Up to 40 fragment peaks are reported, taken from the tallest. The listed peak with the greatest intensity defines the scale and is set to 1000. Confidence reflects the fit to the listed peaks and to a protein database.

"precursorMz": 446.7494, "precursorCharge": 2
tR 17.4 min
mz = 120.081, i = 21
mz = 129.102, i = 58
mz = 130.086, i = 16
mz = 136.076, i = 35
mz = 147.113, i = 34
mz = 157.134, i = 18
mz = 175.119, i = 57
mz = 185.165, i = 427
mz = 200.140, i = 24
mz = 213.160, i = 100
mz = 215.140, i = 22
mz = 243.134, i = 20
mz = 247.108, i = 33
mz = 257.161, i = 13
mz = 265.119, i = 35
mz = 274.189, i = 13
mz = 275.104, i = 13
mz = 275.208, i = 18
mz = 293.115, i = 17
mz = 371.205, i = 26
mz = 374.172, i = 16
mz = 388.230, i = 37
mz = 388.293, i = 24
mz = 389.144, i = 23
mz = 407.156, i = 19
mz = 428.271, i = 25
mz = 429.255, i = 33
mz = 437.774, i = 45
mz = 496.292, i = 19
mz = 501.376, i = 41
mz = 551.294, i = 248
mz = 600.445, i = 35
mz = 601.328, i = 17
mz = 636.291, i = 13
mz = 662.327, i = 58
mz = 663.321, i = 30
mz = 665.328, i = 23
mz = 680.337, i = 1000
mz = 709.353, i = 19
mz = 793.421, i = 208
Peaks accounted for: 175.119 (y1 +R) | 274.189 (y2 +V) | 388.230 (y3 +N) | 551.294 (y4 +Y) | 680.337 (y5 +E) | 793.421 (y6 +I) | 213.160 (b2 +VI) | 257.161 (y2-NH3) | 371.205 (y3-NH3) | 662.327 (y5-H2O) | 185.165 (a2) | 215.140 (int. IE-CO) | 243.134 (int. IE) | 265.119 (int. EY-CO) | 275.104 (int. EY-H2O) | 293.115 (int. EY) | 389.144 (int. EYN-H2O) | 407.156 (int. EYN) | 136.076 (Y immonium)
Candidate peptides: {"VIEYNVR": "confident"}
PTMs: none
Molecular formula: C40H65N11O12
Precursor error: +3.2 ppm
Matched intensity: 81%
Protein match: Phosphoribosylamine--glycine ligase (purD, F0RHE9)
Precursor neutral mass: 891.484 Da

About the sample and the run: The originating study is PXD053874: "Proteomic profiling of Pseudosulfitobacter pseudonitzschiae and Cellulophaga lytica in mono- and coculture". Species in the dataset: Cellulophaga lytica and Pseudosulfitobacter pseudonitzschiae. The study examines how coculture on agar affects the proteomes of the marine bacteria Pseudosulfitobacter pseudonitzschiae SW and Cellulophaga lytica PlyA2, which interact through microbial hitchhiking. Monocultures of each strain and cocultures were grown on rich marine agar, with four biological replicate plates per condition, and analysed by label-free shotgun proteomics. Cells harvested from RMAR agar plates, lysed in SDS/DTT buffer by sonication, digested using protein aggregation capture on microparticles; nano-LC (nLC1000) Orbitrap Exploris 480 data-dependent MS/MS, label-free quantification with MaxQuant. Proteins were digested with trypsin. Acquired on Orbitrap Exploris 480 with HCD.